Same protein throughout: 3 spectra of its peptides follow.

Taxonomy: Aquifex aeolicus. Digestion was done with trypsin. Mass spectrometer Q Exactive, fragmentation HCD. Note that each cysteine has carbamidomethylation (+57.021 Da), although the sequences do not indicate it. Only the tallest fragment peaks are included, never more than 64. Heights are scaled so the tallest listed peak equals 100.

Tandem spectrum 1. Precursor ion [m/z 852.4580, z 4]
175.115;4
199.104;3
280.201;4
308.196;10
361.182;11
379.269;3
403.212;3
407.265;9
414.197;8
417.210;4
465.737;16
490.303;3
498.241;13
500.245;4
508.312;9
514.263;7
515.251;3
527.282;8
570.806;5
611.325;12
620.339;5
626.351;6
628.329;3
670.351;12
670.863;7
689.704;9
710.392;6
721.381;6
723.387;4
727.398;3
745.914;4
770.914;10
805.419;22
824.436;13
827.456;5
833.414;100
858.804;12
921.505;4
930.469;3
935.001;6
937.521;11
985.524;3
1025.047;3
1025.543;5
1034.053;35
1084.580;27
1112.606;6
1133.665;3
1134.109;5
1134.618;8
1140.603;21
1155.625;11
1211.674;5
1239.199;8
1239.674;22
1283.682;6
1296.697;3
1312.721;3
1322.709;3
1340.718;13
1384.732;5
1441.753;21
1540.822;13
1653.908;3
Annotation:
361.18 → y3 +GER
498.24 → y4 +H
611.33 → y5 +L
710.39 → y6 +V
824.44 → y7 +N
937.52 → y8 +L
1084.58 → y9 +F
1155.63 → y10 +A
1283.68 → y11 +Q
1384.73 → y12 +T
1441.75 → y13 +G
721.38 → y13^2
1540.82 → y14 +V
770.91 → y14^2
1653.91 → y15 +I
827.46 → y15^2
935.00 → y17^2 +SQ
985.52 → y18^2 +T
1034.05 → y19^2 +P
689.70 → y19^3
723.39 → y20^3 +T
1134.11 → y21^2 +V
858.80 → y24^3 +PPL
500.25 → b4
670.35 → b6 +LG
833.41 → b7 +Y
417.21 → b7^2
930.47 → b8 +P
465.74 → b8^2
514.26 → b9^2 +P
1140.60 → b10 +L
570.81 → b10^2
1239.67 → b11 +V
620.34 → b11^2
1340.72 → b12 +T
670.86 → b12^2
1025.05 → y19-18^2
1025.54 → y19-17^2
1322.71 → b12-18
805.42 → a7
1112.61 → a10
1211.67 → a11
1312.72 → a12
308.20 → internal-PPL
407.27 → internal-PPLV
414.20 → internal-PTSQ
508.31 → internal-PPLVT
527.28 → internal-PTSQI
626.35 → internal-PTSQIV
1134.62 → y21^2 M+1
Putative peptide: VREDLGYPPLVTPTSQIVGTQAFLNVLHGER 99%

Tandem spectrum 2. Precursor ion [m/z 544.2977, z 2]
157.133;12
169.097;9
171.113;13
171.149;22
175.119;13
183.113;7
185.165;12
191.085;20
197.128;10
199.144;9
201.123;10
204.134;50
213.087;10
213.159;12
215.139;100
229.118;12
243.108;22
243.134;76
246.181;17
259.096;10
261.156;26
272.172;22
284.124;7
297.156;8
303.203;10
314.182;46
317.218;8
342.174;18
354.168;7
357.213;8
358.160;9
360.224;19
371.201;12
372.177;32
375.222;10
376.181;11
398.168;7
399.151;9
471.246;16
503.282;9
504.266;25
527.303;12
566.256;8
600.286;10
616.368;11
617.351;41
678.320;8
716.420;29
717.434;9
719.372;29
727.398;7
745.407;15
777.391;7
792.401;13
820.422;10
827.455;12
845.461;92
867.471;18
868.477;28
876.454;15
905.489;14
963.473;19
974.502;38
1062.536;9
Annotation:
246.18 → y2 +VK
375.22 → y3 +E
504.27 → y4 +E
617.35 → y5 +L
716.42 → y6 +V
845.46 → y7 +E
974.50 → y8 +E
243.13 → b2 +LE
372.18 → b3 +E
471.25 → b4 +V
357.21 → y3-18
827.46 → y7-18
354.17 → b3-18
215.14 → a2
185.17 → internal-VL-28
201.12 → internal-EV-28
213.16 → internal-VL
229.12 → internal-EV
358.16 → internal-EEV
Putative peptide: LEEVLEEVK 99%

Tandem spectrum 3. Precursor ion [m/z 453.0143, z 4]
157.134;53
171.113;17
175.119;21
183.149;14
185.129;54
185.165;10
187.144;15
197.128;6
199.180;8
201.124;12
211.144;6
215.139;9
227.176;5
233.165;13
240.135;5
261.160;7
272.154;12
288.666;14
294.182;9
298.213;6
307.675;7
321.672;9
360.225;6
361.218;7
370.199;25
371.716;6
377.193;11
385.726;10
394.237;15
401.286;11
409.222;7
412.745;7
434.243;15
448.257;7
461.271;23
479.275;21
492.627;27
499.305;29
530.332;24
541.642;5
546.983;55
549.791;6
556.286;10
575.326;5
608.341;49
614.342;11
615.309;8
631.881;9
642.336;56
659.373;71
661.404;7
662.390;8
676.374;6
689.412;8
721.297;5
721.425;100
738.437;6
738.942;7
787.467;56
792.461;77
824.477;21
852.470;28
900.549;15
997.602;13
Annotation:
175.12 → y1 +R
401.29 → y3 +II
530.33 → y4 +E
659.37 → y5 +E
787.47 → y6 +K
394.24 → y6^2
900.55 → y7 +I
997.60 → y8 +P
499.31 → y8^2
631.88 → y11^2 +PPA
738.44 → y13^2 +GR
492.63 → y13^3
546.98 → y14^3 +Y
171.11 → b2 +GL
321.67 → y5-17^2
385.73 → y6-17^2
377.19 → internal-YGR
738.94 → y13^2 M+1
Putative peptide: GLYGRPPAPIKEEIIR 99%

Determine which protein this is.
Oxaloacetate decarboxylase alpha chain (oadA, O67544).

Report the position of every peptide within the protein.
LEEVLEEVK (318-326), VREDLGYPPLVTPTSQIVGTQAFLNVLHGER (328-358), GLYGRPPAPIKEEIIR (372-387).

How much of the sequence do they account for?
9%, that is 56 of 620 residues.